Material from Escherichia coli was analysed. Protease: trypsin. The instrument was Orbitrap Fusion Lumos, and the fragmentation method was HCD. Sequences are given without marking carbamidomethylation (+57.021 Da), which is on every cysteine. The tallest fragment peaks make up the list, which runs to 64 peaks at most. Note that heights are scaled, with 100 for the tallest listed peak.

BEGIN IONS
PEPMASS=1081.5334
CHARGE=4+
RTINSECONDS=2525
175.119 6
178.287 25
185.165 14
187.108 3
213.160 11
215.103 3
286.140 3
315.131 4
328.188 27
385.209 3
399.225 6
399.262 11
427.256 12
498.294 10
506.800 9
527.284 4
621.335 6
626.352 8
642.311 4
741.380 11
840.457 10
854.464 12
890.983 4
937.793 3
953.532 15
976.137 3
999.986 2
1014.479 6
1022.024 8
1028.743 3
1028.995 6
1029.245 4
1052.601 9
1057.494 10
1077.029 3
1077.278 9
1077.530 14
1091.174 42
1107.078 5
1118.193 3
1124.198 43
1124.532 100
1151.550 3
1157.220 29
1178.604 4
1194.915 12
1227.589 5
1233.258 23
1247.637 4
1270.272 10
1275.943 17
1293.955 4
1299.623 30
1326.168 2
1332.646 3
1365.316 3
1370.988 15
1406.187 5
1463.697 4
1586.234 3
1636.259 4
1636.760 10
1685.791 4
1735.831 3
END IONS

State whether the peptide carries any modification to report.
Yes, report methylation on E19.

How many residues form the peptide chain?
39 residues in total.

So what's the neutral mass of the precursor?
4322.104 Da, calculated as (m/z − 1.00728) × 4.

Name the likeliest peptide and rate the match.
LVDVAQDLVVTEDDCGTHE(+14.02)GIMMTPVIEGGDVKEPLRDR
Confidence: high

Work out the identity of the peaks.
175.119  y1 +R
506.800  y8++
621.335  y11++ +GGD
840.457  y15++
890.983  y16++ +T
1022.024  y18++ +MM
1107.078  y20++ +GI
1178.604  y21++ +E(+14.02)
1326.168  y24++ +GTH
1406.187  y25++ +C
937.793  y25+++
1463.697  y26++ +D
976.137  y26+++
1014.479  y27+++ +D
1057.494  y28+++ +E
1636.259  y29++ +T
1091.174  y29+++
1685.791  y30++ +V
1124.198  y30+++
1157.220  y31+++ +V
1194.915  y32+++ +L
1233.258  y33+++ +D
1275.943  y34+++ +Q
1299.623  y35+++ +A
1332.646  y36+++ +V
1370.988  y37+++ +D
213.160  b2 +LV
328.188  b3 +D
427.256  b4 +V
498.294  b5 +A
626.352  b6 +Q
741.380  b7 +D
854.464  b8 +L
953.532  b9 +V
1052.601  b10 +V
185.165  a2
399.262  a4
1077.029  p-H2O++++
1077.278  p-NH3++++
187.108  VD-CO internal
215.103  VD internal
286.140  DVA internal
315.131  AQD internal
385.209  VDVA internal
399.225  VIEG internal
1077.530  p-NH3++++ isotope
1124.532  y30+++ isotope
1636.760  y29++ isotope